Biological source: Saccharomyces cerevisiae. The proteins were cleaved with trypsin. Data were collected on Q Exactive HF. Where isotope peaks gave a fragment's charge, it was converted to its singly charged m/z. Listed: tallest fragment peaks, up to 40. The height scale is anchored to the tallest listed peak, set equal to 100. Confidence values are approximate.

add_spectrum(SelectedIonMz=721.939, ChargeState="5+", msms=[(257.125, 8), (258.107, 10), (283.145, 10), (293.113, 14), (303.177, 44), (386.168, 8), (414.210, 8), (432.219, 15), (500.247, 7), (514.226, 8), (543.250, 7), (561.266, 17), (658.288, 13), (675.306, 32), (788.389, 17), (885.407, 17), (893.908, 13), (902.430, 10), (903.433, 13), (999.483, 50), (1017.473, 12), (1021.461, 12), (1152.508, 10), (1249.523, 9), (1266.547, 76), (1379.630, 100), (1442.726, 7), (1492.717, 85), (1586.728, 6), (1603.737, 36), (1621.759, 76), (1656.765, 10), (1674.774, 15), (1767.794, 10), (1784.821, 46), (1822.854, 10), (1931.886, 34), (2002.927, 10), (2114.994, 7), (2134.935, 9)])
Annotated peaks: nothing assigned
Peptide call: no reliable match
Precursor neutral mass: 3604.659 Da